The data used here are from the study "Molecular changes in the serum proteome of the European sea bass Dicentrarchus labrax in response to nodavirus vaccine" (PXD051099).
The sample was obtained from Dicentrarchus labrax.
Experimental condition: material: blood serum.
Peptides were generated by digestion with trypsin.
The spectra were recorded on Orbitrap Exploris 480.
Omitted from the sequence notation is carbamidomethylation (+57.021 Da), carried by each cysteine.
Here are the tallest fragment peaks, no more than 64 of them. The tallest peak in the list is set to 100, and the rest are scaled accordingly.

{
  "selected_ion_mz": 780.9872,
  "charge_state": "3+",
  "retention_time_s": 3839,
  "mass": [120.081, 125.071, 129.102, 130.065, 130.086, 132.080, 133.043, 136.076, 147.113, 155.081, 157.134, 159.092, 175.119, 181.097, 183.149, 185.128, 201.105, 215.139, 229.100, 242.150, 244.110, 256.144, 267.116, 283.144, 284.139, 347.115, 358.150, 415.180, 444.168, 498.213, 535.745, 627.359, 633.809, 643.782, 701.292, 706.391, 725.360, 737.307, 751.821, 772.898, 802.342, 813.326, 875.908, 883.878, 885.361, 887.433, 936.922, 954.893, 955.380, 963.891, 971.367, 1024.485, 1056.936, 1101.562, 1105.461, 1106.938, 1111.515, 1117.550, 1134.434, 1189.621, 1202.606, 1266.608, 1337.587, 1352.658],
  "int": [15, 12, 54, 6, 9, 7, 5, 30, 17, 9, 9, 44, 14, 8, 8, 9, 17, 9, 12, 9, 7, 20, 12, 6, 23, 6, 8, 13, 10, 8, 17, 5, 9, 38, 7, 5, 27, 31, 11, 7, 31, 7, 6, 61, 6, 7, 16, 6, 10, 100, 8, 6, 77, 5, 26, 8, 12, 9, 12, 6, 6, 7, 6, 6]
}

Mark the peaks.
y1 = 175.119, y3 = 498.213, y5 = 813.326, y7(2+) = 535.745, y9(2+) = 643.782, y10(2+) = 701.292, y11(2+) = 751.821, y12(2+) = 802.342, y13(2+) = 883.878, y14(2+) = 963.891, y15(2+) = 1056.936, y16(2+) = 1105.461, y16(3+) = 737.307, b2 = 229.100, b3 = 415.180, y14-H2O(2+) = 954.893, y14-NH3(2+) = 955.380, a2 = 201.105, internal PW-CO = 256.144, internal PW = 284.139, internal WC = 347.115, internal PWC = 444.168, imm. C(cam) = 133.043, imm. Y = 136.076, imm. W = 159.092

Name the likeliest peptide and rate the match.
MPWCYTTDSETRWEYCR (prob. 99%)